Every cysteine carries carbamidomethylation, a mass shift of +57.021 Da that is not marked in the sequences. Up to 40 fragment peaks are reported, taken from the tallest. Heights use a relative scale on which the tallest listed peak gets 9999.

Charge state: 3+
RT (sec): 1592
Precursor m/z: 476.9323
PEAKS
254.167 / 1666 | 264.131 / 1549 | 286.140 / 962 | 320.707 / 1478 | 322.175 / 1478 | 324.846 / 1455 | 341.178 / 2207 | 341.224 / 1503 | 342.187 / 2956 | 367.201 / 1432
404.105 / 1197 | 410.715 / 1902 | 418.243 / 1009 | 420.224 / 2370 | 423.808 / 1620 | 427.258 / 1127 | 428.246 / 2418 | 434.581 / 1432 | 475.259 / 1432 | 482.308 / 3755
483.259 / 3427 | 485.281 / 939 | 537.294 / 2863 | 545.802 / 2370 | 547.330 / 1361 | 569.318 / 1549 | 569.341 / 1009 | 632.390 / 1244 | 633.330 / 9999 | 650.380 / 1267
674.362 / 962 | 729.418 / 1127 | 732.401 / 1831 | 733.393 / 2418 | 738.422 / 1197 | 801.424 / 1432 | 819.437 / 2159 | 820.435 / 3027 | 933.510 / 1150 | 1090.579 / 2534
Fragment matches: 475.259 [y4]; 633.330 [y6 +SA]; 732.401 [y7 +V]; 819.437 [y8 +S]; 1090.579 [y11 +SAL]; 545.802 [y11^2]; 801.424 [y8-H2O]
Interpretation: GAPISALSVSADGKR - 0.90
Formula: C60H105N19O21
Precursor mass error: +1.3 ppm
Share of listed intensity explained: 28%
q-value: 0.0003
Protein: Vegetatible incompatibility protein HET-E-1 (CCNA_00326, A0A0H3C517)
Precursor neutral mass: 1427.775 Da
Order not fixed by the main ion series: G1-I4, S5-L7, S10-A11, D12-R15

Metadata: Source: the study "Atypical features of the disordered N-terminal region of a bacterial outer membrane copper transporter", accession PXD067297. The sample was sourced from Caulobacter vibrioides NA1000. Sample conditions: strain: NA1000; medium: PYE. Digestion protease: trypsin. MS used: timsTOF Pro.